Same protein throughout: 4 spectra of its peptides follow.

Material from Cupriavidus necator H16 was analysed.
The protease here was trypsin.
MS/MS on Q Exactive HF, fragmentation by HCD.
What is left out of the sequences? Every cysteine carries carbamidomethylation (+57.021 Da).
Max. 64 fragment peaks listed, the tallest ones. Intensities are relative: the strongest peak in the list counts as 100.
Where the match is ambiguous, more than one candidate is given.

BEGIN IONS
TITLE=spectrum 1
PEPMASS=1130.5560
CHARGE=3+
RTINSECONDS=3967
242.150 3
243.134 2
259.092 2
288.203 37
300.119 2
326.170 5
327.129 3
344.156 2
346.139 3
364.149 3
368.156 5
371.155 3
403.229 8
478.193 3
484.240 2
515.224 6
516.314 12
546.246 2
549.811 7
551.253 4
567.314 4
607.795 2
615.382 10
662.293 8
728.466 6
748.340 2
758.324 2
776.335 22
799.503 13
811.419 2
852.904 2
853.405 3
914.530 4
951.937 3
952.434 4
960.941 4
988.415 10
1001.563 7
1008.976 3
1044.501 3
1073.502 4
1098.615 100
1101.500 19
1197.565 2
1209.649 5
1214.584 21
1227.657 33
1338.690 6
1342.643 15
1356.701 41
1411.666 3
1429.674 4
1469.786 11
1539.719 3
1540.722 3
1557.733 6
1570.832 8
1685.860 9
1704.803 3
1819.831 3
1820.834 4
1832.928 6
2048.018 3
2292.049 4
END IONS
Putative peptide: TEHFFNPDLLQSQFDTLEEPSDALVLDIR, probability 99%
Peak identities:
mz,ion
288.203,y2
403.229,y3
516.314,y4
615.382,y5
728.466,y6
799.503,y7
914.530,y8
1001.563,y9
1098.615,y10
549.811,y10²⁺
1227.657,y11
1356.701,y12
1469.786,y13
1570.832,y14
1685.860,y15
1832.928,y16
2048.018,y18
368.156,b3
515.224,b4
662.293,b5
776.335,b6
988.415,b8
1101.500,b9
551.253,b9²⁺
1214.584,b10
607.795,b10²⁺
1342.643,b11
1429.674,b12
1557.733,b13
1704.803,b14
852.904,b14²⁺
1819.831,b15
960.941,b16²⁺
2292.049,b19
1209.649,y11-H2O
1338.690,y12-H2O
758.324,b6-H2O
1197.565,b10-NH3
1411.666,b12-H2O
1539.719,b13-H2O
951.937,b16-H2O²⁺
952.434,b16-NH3²⁺
1008.976,b17-NH3²⁺
748.340,a6
1073.502,a9
242.150,internal-LQ
243.134,internal-LE
259.092,internal-EE
300.119,internal-PSD
326.170,internal-PDL
327.129,internal-NPD
344.156,internal-QSQ
346.139,internal-FDT-H2O
364.149,internal-FDT
371.155,internal-PSDA
478.193,internal-SQFD
484.240,internal-PSDAL
546.246,internal-HFFN
567.314,internal-PDLLQ
853.405,b14²⁺ isotope
1540.722,b13-H2O isotope
1820.834,b15 isotope

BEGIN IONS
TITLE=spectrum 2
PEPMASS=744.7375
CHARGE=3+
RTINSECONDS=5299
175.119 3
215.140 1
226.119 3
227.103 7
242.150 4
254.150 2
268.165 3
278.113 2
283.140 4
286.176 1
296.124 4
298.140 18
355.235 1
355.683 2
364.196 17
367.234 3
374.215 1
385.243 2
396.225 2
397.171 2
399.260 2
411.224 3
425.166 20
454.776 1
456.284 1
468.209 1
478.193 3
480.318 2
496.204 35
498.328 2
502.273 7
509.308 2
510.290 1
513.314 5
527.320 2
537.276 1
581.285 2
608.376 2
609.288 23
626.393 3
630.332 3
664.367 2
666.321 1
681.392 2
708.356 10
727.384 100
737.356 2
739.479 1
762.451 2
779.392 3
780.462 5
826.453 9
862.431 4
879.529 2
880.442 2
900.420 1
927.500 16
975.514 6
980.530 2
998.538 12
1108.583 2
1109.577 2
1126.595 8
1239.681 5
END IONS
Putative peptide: [-17.0265]-QSPEALVATILQATVPQGAGAAR, probability 99%
Peak identities:
mz,ion
175.119,y1
374.215,y4
502.273,y6
630.332,y7
727.384,y8
364.196,y8²⁺
826.453,y9
927.500,y10
998.538,y11
1126.595,y12
1239.681,y13
296.124,b3
425.166,b4
496.204,b5
609.288,b6
708.356,b7
779.392,b8
880.442,b9
355.683,y8-NH3²⁺
980.530,y11-H2O
1108.583,y12-H2O
1109.577,y12-NH3
278.113,b3-H2O
478.193,b5-H2O
862.431,b9-H2O
975.514,b10-H2O
397.171,a4
468.209,a5
215.140,internal-TI
226.119,internal-PQ
227.103,internal-PE
242.150,internal-LQ
268.165,internal-ATI-H2O
283.140,internal-PQG
286.176,internal-ATI
298.140,internal-PEA
355.235,internal-ILQ
385.243,internal-LVAT
399.260,internal-ATIL
411.224,internal-PEAL
456.284,internal-TILQ
510.290,internal-PEALV

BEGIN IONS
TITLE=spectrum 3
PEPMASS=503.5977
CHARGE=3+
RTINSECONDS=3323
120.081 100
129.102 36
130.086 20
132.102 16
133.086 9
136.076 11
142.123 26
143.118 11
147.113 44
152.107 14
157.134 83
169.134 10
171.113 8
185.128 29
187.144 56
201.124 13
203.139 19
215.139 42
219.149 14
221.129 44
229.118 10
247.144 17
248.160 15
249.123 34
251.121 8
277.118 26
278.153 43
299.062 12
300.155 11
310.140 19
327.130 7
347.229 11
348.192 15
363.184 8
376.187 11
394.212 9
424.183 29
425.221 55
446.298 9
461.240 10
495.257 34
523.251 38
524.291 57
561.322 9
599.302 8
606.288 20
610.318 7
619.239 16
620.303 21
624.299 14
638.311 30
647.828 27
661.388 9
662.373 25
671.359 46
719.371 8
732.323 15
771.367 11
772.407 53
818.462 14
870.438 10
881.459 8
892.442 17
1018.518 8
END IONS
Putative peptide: LTPPDGGVTFVFMK, probability 99%
Peak identities:
mz,ion
147.113,y1
278.153,y2
425.221,y3
524.291,y4
671.359,y5
772.407,y6
599.302,y11²⁺
647.828,y12²⁺
215.139,b2
638.311,b7
129.102,y1-H2O
130.086,y1-NH3
620.303,b7-H2O
719.371,b8-H2O
187.144,a2
610.318,a7
201.124,internal-VT
219.149,internal-FV-CO
221.129,internal-TF-CO
247.144,internal-FV
249.123,internal-TF
310.140,internal-PPD
327.130,internal-PDGG
348.192,internal-VTF
394.212,internal-FVF
424.183,internal-PPDGG
495.257,internal-TFVF
523.251,internal-PPDGGV
120.081,Imm-F

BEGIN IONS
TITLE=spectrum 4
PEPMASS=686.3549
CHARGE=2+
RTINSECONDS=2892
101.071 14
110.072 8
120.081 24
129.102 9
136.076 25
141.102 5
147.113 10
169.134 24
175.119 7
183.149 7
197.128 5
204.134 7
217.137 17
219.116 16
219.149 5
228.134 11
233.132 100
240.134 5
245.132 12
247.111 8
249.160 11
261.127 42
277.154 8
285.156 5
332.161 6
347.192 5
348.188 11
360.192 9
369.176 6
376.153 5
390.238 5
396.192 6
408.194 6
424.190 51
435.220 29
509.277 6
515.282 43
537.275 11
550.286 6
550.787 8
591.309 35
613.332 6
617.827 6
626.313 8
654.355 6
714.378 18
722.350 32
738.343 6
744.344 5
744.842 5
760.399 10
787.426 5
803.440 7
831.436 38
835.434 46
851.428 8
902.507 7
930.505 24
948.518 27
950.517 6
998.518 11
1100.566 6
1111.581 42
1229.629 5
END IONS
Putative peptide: M[+15.9949]IYILMGVSGSGK, probability 99%
Peak identities:
mz,ion
147.113,y1
204.134,y2
348.188,y4
435.220,y5
591.309,y7
722.350,y8
835.434,y9
948.518,y10
1111.581,y11
261.127,b2
424.190,b3
537.275,b4
129.102,y1-H2O
930.505,y10-H2O
197.128,b2-CH4SO
360.192,b3-CH4SO
233.132,a2
396.192,a3
509.277,a4
654.355,p-CH4SO²⁺
217.137,internal-LM-CO
245.132,internal-LM
249.160,internal-IY-CO
277.154,internal-IY
390.238,internal-IYI
136.076,Imm-Y
Apparently also in the isolation window: DLREVFAVQGNLAQPAAEK [z=3] - y3 347.192, y5 515.282, b5 613.332, y7 714.378, b6 760.399, b7 831.436, b11 1229.629

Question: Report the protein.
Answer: Gluconokinase (gntK, Q0KCF1).

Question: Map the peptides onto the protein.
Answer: MIYILMGVSGSGK (14-26), LTPPDGGVTFVFMK (103-116), TEHFFNPDLLQSQFDTLEEPSDALVLDIR (130-158), QSPEALVATILQATVPQGAGAAR (159-181).

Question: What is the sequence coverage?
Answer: 79 of 181 residues, which is 44%.